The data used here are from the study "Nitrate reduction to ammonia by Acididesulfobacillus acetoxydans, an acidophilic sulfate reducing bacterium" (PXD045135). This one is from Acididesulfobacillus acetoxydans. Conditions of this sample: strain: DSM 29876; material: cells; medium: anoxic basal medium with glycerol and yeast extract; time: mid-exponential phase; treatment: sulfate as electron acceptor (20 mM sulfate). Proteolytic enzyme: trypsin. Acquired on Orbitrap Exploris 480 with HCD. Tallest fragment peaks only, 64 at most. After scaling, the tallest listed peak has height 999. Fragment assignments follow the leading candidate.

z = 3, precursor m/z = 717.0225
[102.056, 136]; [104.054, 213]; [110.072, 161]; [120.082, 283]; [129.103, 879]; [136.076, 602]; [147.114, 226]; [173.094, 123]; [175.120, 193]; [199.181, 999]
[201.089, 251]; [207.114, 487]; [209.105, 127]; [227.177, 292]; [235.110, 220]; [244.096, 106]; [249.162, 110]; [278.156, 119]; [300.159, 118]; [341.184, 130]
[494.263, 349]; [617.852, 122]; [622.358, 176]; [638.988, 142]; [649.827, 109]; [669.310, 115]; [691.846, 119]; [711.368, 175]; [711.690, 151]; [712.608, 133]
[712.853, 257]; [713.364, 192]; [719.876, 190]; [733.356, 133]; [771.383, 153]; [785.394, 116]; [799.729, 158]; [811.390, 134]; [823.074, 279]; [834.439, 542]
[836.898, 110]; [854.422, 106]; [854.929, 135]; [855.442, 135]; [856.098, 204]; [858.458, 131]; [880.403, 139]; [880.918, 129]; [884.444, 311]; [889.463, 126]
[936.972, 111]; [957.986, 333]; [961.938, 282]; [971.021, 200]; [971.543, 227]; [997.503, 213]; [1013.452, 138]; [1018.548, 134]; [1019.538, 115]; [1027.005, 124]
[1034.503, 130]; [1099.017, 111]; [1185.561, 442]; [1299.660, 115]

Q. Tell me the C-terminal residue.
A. It is lysine (K).

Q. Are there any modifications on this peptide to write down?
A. No.

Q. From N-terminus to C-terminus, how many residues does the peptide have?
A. Length: 18 residues.

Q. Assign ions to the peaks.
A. 147.114 (y1), 494.263 (y4), 622.358 (y5), 834.439 (y7), 997.503 (y8), 1185.561 (y10), 649.827 (y11++), 771.383 (y13++), 836.898 (y14++), 880.403 (y15++), 961.938 (y16++), 227.177 (b2), 129.103 (y1-H2O), 199.181 (a2), 300.159 (int(ELG)), 341.184 (int(PDK)), 102.056 (Imm-E), 104.054 (Imm-M), 136.076 (Imm-Y)

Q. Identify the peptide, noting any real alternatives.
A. IIYSMNELGMYPDKPYSK
Confidence: firm, 99%

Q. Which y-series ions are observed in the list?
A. y1, y4, y5, y7, y8, y10, y11, y13, y14, y15 and y16.

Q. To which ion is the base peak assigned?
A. The peak at m/z 199.181 is a2: the first 2 residues (II), charge 1+, minus CO.